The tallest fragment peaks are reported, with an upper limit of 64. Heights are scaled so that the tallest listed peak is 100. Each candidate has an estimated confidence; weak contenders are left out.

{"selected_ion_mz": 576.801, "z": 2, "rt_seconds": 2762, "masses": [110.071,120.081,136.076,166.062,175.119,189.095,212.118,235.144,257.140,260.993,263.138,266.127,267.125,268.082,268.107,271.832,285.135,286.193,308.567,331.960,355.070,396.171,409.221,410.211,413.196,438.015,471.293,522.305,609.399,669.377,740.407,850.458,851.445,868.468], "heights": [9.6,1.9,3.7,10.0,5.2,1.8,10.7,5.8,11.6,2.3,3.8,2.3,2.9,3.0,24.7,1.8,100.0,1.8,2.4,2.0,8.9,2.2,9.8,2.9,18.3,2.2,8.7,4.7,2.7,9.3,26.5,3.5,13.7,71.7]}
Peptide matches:
  FHQAFISFR	very strong
Elemental formula: C56H77N15O12; Share of listed intensity explained: 75%; Cleavages seen: 6 of 8; Protein match: ATP-dependent RNA helicase SUPV3L1, mitochondrial (SUPV3L1, Q8IYB8); Protein's organism: Homo sapiens; Order not shown by the fragments: F1-H2, S7-F8
Peak identities: 110.07 -> imm(H), 120.08 -> imm(F), 175.12 -> y1, 257.14 -> a2, 266.13 -> int HQ, 267.13 -> b2-H2O, 285.14 -> b2, 396.17 -> b3-NH3, 409.22 -> y3, 413.20 -> b3, 522.31 -> y4, 669.38 -> y5, 740.41 -> y6, 850.46 -> y7-H2O, 851.45 -> y7-NH3, 868.47 -> y7

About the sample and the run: The material is from Homo sapiens. MS/MS fragmentation: HCD.